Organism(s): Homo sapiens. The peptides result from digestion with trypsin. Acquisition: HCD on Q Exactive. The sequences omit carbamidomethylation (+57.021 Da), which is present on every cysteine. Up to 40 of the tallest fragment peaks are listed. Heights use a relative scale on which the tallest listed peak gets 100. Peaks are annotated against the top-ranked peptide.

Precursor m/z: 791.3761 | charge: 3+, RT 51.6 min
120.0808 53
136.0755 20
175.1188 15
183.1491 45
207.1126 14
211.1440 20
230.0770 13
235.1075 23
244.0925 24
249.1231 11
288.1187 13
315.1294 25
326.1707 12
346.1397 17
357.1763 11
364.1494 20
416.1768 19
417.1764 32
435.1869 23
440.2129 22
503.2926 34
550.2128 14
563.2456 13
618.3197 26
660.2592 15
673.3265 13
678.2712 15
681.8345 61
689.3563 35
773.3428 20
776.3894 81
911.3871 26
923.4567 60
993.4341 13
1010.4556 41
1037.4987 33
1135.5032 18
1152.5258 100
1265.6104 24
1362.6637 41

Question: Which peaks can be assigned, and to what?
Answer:
175.12,y1
503.29,y4
618.32,y5
689.36,y6
776.39,y7
923.46,y8
1037.50,y9
1152.53,y10
1265.61,y11
1362.66,y12
681.83,y12^2+
235.11,b2
911.39,b8
1010.46,b9
1135.50,y10-NH3
673.33,y12-NH3^2+
993.43,b9-NH3
207.11,a2
183.15,int(PL-CO)
211.14,int(PL)
230.08,int(N(+0.98)N)
244.09,int(DQ)
315.13,int(GQE)
326.17,int(PLN(+0.98))
416.18,int(GQET)
440.21,int(PLN(+0.98)N)
120.08,Imm-F
136.08,Imm-Y

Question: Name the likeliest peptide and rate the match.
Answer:
1) YAFGQETNVPLN(+0.98)NFSADQVTR: high, 95%

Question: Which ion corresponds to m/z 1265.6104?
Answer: It is y11 at m/z 1265.6104: the last 11 residues (LNNFSADQVTR), charge 1+.

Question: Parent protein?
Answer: NADH dehydrogenase [ubiquinone] 1 alpha subcomplex subunit 2 (NDUFA2, O43678), residues 69 to 89.

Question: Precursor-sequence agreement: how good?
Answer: That is an error of -0.7 ppm, since the calculated m/z is 791.3766.